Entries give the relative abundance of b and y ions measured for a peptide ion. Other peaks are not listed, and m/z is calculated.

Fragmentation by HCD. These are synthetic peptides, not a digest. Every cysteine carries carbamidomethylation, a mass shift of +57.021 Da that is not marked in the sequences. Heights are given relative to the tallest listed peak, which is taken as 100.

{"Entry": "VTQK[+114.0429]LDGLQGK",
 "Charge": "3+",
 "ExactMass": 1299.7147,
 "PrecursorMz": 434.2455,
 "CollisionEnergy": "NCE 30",
 "peakList": [[147.113,10,"y1"],[201.123,38,"b2"],[204.134,44,"y2"],[286.164,4,"b4^2+"],[332.193,30,"y3"],[445.277,11,"y4"],[485.272,16,"b8^2+"],[486.777,10,"y8^2+"],[502.298,72,"y5"],[549.301,3,"b9^2+"],[550.807,2,"y9^2+"],[571.320,14,"b4"],[601.330,16,"y10^2+"],[617.325,100,"y6"],[730.409,46,"y7"],[969.536,2,"b8"],[972.547,20,"y8"]]}

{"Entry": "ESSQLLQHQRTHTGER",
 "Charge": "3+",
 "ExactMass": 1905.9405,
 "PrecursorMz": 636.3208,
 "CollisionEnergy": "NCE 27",
 "peakList": [[175.119,5,"y1"],[217.082,5,"b2"],[428.723,5,"y7^2+"],[492.752,15,"y8^2+"],[545.257,5,"b5"],[561.282,45,"y9^2+"],[604.313,10,"b10^2+"],[625.311,60,"y10^2+"],[681.853,100,"y11^2+"],[738.395,75,"y12^2+"],[802.424,35,"y13^2+"],[845.940,55,"y14^2+"],[866.922,10,"b15^2+"],[889.456,10,"y15^2+"]]}

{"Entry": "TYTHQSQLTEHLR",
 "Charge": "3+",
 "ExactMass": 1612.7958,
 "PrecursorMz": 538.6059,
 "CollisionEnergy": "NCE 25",
 "peakList": [[175.119,5,"y1"],[213.135,4,"y3^2+"],[265.118,16,"b2"],[277.656,1,"y4^2+"],[288.203,4,"y2"],[328.180,12,"y5^2+"],[366.166,3,"b3"],[384.722,8,"y6^2+"],[423.691,11,"b7^2+"],[425.262,14,"y3"],[480.233,5,"b8^2+"],[492.267,9,"y8^2+"],[503.225,3,"b4"],[530.757,6,"b9^2+"],[554.305,24,"y4"],[556.296,12,"y9^2+"],[624.826,38,"y10^2+"],[631.283,4,"b5"],[655.352,44,"y5"],[663.807,3,"b11^2+"],[675.350,100,"y11^2+"],[718.315,4,"b6"],[720.349,1,"b12^2+"],[756.881,10,"y12^2+"],[768.436,16,"y6"],[846.374,19,"b7"],[896.495,2,"y7"],[959.458,7,"b8"],[983.527,4,"y8"],[1111.585,5,"y9"]]}

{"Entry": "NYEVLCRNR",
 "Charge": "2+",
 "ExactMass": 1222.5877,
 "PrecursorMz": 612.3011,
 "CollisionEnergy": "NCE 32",
 "peakList": [[175.119,78,"y1"],[278.114,100,"b2"],[289.162,21,"y2"],[359.693,8,"y5^2+"],[407.156,86,"b3"],[409.227,79,"y6^2+"],[473.748,23,"y7^2+"],[506.225,25,"b4"],[555.280,36,"y8^2+"],[605.294,18,"y4"],[619.309,6,"b5"],[718.378,10,"y5"],[817.446,11,"y6"],[935.440,14,"b7"],[946.489,15,"y7"],[1049.483,18,"b8"]]}

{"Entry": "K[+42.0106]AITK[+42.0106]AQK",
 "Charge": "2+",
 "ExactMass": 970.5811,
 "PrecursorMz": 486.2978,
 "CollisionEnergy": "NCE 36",
 "peakList": [[147.113,45,"y1"],[242.150,100,"b2"],[275.171,22,"y2"],[346.208,50,"y3"],[355.234,33,"b3"],[456.282,20,"b4"],[516.314,35,"y4"],[617.362,85,"y5"],[730.446,99,"y6"],[801.483,68,"y7"]]}

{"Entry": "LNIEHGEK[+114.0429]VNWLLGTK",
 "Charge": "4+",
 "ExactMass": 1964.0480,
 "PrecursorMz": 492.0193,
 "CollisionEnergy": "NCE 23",
 "peakList": [[147.113,6,"y1"],[209.637,9,"y4^2+"],[228.134,22,"b2"],[248.160,4,"y2"],[305.182,35,"y3"],[341.218,4,"b3"],[359.218,4,"y6^2+"],[418.266,100,"y4"],[478.909,9,"b11^3+"],[499.272,4,"y12^3+"],[516.604,11,"b12^3+"],[531.350,29,"y5"],[542.286,9,"y13^3+"],[554.298,5,"b13^3+"],[567.799,4,"b9^2+"],[579.981,57,"y14^3+"],[606.988,3,"b15^3+"],[617.995,70,"y15^3+"],[624.820,5,"b10^2+"],[679.875,7,"y11^2+"],[717.429,17,"y6"],[717.860,23,"b11^2+"],[748.404,5,"y12^2+"],[774.402,9,"b12^2+"],[812.926,7,"y13^2+"],[831.472,13,"y7"]]}

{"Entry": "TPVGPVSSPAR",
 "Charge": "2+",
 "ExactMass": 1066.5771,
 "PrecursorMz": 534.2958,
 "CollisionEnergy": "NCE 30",
 "peakList": [[175.119,4,"y1"],[199.108,28,"b2"],[298.176,19,"b3"],[343.209,6,"y3"],[355.198,14,"b4"],[357.201,12,"y7^2+"],[385.711,5,"y8^2+"],[430.241,6,"y4"],[483.772,41,"y10^2+"],[517.273,19,"y5"],[551.319,1,"b6"],[616.341,5,"y6"],[713.394,46,"y7"],[770.416,100,"y8"],[869.484,37,"y9"],[966.537,3,"y10"]]}

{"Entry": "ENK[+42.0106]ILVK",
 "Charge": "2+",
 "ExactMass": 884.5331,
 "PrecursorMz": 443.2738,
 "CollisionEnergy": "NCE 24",
 "peakList": [[147.113,100,"y1"],[246.181,63,"y2"],[359.265,27,"y3"],[527.282,42,"b4"],[640.366,52,"b5"],[739.435,29,"b6"]]}

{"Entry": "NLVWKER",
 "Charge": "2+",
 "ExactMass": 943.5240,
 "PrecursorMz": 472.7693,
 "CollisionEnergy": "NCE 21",
 "peakList": [[175.119,8,"y1"],[228.134,66,"b2"],[304.162,7,"y2"],[309.672,1,"y4^2+"],[327.203,43,"b3"],[359.206,35,"y5^2+"],[415.748,20,"y6^2+"],[432.257,18,"y3"],[513.282,4,"b4"],[618.336,100,"y4"],[717.404,92,"y5"],[770.420,4,"b6"]]}